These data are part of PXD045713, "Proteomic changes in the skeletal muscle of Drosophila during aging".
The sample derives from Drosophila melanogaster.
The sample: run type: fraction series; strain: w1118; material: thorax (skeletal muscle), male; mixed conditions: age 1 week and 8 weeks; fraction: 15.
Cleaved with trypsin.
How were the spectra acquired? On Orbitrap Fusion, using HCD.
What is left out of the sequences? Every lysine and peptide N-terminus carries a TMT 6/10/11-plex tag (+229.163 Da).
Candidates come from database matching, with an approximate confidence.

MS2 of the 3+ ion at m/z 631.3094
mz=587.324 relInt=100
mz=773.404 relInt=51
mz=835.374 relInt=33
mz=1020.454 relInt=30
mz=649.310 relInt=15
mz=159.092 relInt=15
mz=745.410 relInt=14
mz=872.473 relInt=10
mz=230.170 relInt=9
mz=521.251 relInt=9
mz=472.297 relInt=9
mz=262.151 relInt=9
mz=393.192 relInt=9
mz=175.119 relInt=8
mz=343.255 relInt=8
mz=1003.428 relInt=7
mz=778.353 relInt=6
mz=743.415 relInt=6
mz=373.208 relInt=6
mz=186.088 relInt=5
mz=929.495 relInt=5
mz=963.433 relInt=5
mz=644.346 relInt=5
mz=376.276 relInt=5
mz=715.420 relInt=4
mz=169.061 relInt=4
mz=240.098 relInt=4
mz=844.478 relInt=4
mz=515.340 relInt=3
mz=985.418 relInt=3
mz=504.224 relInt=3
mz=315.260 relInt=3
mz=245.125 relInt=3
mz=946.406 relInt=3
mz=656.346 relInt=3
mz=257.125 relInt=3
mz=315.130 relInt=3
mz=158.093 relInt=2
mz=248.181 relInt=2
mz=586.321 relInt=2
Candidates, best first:
#1 LEDWVGQGEQQMSR	99%
Mods: only the fixed ones
Chemical formula: C77[13C]4H127N22[15N]O27S
Intensity explained: 89%
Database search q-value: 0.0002
Ion assignments:
587.32,b3
773.40,b4
835.37,y7
1020.45,y9
649.31,y5
159.09,imm(W)
745.41,a4
872.47,b5
230.17,cleaved tag
521.25,y4
472.30,b2
262.15,y2
393.19,y3
175.12,y1
343.26,b1
1003.43,y9-NH3
778.35,y6
186.09,internal-GQ
929.50,b6
963.43,y8
844.48,a5
504.22,y4-NH3
315.26,a1
245.13,y2-NH3
946.41,y8-NH3
257.13,internal-QQ
315.13,internal-QGE
158.09,y1-NH3